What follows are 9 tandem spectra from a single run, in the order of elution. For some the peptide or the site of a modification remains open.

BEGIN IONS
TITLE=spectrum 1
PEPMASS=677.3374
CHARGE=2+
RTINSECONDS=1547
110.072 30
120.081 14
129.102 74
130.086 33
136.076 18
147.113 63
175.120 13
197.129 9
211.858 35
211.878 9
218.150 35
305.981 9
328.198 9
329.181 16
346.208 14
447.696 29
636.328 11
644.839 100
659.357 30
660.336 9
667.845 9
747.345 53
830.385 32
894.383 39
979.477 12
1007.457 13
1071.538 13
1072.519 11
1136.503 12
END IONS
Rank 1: RTEC(cam)SIM(ox)IQAK selected as M+1
Conf.: almost certain
Not ruled out: none close
Annotated peaks: prec-CH4SO++ (644.84), y1-H2O (129.10), y1 (147.11), b6 (747.35), b7 (894.38), y2 (218.15), y1-NH3 (130.09), b7-CH4SO (830.39), b7++ (447.70), y3-NH3 (329.18), y3 (346.21), b8 (1007.46), a8 (979.48), y3-H2O (328.20)

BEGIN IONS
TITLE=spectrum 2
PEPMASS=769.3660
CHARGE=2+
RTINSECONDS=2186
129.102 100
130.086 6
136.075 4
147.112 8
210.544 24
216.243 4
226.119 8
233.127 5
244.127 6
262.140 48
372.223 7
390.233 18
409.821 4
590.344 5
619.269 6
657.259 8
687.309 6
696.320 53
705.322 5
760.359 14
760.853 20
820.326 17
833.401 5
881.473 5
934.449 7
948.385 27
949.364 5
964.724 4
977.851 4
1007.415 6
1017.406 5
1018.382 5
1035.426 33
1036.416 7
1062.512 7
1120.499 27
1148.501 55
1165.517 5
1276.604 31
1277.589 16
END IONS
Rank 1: C(pyrocam)VREEYQSLKDK
Conf.: more likely than not
Not ruled out: none close
Annotated peaks: y1-H2O (129.10), b9 (1148.50), b11++ (696.32), y2 (262.14), b8 (1035.43), b10 (1276.60), b7 (948.39), a9 (1120.50), prec-NH3++ (760.85), y3 (390.23), b6 (820.33), prec-H2O++ (760.36), y1 (147.11), b5 (657.26), y3-H2O (372.22), y1-NH3 (130.09), b11-H2O++ (687.31), y2-H2O (244.13), a8 (1007.42), b8-NH3 (1018.38), b8-H2O (1017.41), y5 (590.34), y7 (881.47), imm Y (136.08)

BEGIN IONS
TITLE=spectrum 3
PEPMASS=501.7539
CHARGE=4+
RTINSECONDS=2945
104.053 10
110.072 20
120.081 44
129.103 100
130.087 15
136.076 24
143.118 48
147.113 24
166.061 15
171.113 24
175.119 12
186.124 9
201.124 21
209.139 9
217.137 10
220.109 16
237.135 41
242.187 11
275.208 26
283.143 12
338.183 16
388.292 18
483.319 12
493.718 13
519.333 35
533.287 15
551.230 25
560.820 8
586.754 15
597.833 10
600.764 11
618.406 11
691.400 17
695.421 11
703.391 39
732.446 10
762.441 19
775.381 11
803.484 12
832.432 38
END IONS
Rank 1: VHEDDKFDDVANVMIKK selected as M+1
Conf.: almost certain
Not ruled out: none close
Annotated peaks: y1-H2O (129.10), int(VA-CO) (143.12), imm F (120.08), b2 (237.14), y4 (519.33), y2 (275.21), b9++ (551.23), int(VA) (171.11), y1 (147.11), imm H (110.07), y3 (388.29), a3 (338.18), y1-NH3 (130.09), b8++ (493.72), y7 (803.48), y5 (618.41), int(IK) (242.19), b10++ (600.76), imm M (104.05), y6 (732.45), a2 (209.14)

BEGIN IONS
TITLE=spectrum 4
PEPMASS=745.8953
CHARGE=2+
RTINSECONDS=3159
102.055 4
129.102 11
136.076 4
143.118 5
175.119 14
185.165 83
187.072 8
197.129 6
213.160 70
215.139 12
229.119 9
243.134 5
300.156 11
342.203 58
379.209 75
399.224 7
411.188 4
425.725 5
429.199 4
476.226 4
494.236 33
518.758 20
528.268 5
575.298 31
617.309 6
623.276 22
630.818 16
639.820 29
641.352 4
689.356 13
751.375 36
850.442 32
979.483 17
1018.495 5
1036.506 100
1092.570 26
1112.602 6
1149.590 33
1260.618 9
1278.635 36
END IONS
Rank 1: LVEIGEVKEN(deam)GFR
Conf.: almost certain
Not ruled out: none close
Annotated peaks: y9 (1036.51), a2 (185.17), y3 (379.21), b2 (213.16), b3 (342.20), y6 (751.38), y11 (1278.64), y10 (1149.59), y4 (494.24), y7 (850.44), y10++ (575.30), y11++ (639.82), y5 (623.28), y9++ (518.76), y8 (979.48), y11-H2O++ (630.82), y1 (175.12), y12++ (689.36), int(EI-CO) (215.14), int(EIG) (300.16), y11-H2O (1260.62), int(VE) (229.12), int(GE) (187.07), int(VEIG) (399.22), y7++ (425.73), int(EI) (243.13), y9-H2O (1018.50), b6 (641.35), y4-H2O (476.23), imm E (102.06), int(EIGE) (429.20)

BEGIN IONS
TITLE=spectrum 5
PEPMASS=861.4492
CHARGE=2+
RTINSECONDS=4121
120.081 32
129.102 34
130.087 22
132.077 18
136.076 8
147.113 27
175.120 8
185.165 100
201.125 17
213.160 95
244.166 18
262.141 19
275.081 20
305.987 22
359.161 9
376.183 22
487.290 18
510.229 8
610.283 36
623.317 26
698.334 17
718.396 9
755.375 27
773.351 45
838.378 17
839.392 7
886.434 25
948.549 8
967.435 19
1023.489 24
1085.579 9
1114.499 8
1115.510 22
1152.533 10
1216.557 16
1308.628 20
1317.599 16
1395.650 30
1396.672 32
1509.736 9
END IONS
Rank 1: LVISGVEHIYSFNDK selected as M+1
Conf.: almost certain
Not ruled out: none close
Annotated peaks: a2 (185.17), b2 (213.16), y6 (773.35), y5 (610.28), y1-H2O (129.10), imm F (120.08), y12 (1395.65), y1 (147.11), y7 (886.43), y8 (1023.49), y1-NH3 (130.09), y3 (376.18), y11 (1308.63), y2 (262.14), y12++ (698.33), int(IS) (201.13), y9 (1152.53), y3-NH3 (359.16), b9 (948.55), imm Y (136.08)

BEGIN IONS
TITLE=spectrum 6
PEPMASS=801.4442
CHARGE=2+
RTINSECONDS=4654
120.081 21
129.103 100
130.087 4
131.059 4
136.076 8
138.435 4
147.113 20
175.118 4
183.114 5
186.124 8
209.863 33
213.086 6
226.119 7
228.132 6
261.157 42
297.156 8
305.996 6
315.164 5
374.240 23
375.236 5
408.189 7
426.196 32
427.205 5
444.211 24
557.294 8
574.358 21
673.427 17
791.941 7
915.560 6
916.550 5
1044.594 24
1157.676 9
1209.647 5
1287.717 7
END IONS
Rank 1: EGKEIEEIVSIINK selected as M+1
Conf.: almost certain
Not ruled out: none close
Annotated peaks: y1-H2O (129.10), y2 (261.16), b4-H2O (426.20), y9 (1044.59), b4 (444.21), y3 (374.24), y5 (574.36), y1 (147.11), y6 (673.43), y10 (1157.68), int(GK) (186.12), b5 (557.29), b3-H2O (297.16), prec-H2O++ (791.94), b7++ (408.19), y8 (915.56), b3 (315.16), b11-H2O (1209.65), y1-NH3 (130.09)

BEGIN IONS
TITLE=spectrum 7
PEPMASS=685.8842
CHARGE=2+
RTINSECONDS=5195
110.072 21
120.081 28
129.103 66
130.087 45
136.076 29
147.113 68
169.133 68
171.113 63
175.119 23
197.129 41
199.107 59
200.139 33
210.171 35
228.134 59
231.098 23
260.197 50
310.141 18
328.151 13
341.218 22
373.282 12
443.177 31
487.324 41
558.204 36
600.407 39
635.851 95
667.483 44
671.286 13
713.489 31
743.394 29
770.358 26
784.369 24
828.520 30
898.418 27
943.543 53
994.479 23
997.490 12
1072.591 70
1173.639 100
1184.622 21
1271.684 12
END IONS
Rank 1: VPTEDDIINILK selected as M+1
Conf.: almost certain
Not ruled out: none close
Annotated peaks: y10 (1173.64), y11++ (635.85), y9 (1072.59), y1 (147.11), a2 (169.13), y1-H2O (129.10), int(PT-CO) (171.11), int(PT) (199.11), int(IN) (228.13), y8 (943.54), y2 (260.20), y1-NH3 (130.09), b2 (197.13), y4 (487.32), y5 (600.41), int(PTEDD) (558.20), int(IN-CO) (200.14), y6 (713.49), int(PTED) (443.18), y7 (828.52), b7 (770.36), int(TE) (231.10), int(IIN) (341.22), int(PTE-H2O) (310.14), int(PTEDDI) (671.29), int(PTE) (328.15), y3 (373.28), b9 (997.49)

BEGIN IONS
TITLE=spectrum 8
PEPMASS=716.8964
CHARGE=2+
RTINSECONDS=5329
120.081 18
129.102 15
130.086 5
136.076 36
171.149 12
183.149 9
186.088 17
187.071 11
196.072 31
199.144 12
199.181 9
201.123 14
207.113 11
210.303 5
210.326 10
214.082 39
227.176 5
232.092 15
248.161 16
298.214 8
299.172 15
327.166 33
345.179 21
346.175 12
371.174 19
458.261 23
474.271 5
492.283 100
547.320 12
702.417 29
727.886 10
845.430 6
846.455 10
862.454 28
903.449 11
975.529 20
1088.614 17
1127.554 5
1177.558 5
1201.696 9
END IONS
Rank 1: (cam)-SSIILC(cam)PIPFTK
Conf.: more likely than not
Not ruled out: none close
Annotated peaks: y4 (492.28), b2-H2O (214.08), b3-H2O (327.17), y6 (702.42), y7 (862.45), b4 (458.26), b3 (345.18), y8 (975.53), int(LC(cam)P) (371.17), imm F (120.08), y9 (1088.61), y2 (248.16), y1-H2O (129.10), b2 (232.09), int(SI) (201.12), int(PFT) (346.18), int(II-CO) (199.18), y10 (1201.70), y7-NH3 (845.43), y4-H2O (474.27), int(II) (227.18), y1-NH3 (130.09)

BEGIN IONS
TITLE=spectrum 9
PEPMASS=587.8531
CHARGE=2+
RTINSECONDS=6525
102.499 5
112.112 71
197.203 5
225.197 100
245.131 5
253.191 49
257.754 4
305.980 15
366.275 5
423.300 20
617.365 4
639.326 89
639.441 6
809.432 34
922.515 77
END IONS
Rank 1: (+26)-ILLGIPFYGR
Conf.: about even
Not ruled out: none close
Annotated peaks: a2 (225.20), y5 (639.33), y8 (922.52), a1 (112.11), b2 (253.19), y7 (809.43), b4 (423.30), b3 (366.28), int(PF) (245.13)

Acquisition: The biological material was derived from Clostridioides difficile 630. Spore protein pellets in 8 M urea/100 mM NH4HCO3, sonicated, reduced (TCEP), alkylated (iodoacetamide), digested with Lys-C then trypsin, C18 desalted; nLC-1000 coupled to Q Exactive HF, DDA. Experimental condition: strain: 630; material: spores; extract: total spore proteins, urea 8 M. Proteolytic enzyme: trypsin. Acquired on Q Exactive HF with HCD.